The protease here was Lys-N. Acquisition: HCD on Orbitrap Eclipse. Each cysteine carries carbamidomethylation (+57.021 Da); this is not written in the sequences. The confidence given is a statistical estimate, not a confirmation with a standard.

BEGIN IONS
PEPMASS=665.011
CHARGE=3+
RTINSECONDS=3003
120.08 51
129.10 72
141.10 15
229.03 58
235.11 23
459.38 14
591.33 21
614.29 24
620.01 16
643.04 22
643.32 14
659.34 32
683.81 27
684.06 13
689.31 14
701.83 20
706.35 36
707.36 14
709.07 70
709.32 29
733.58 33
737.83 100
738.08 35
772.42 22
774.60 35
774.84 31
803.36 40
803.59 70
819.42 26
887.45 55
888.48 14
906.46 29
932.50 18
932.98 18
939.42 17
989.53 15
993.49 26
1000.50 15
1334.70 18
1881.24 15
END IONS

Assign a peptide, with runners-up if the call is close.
{"KNESTVLDLSSIDSSRKN": "secure, 99%"}

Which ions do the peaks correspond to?
  591.33 y5
  706.35 y6
  819.42 y7
  906.46 y8
  993.49 y9
  1334.70 y12
  932.98 y17^2
  659.34 b6
  772.42 b7
  887.45 b8
  689.31 y6-NH3

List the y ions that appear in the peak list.
y5, y6, y7, y8, y9, y12 and y17.

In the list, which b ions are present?
b6, b7 and b8.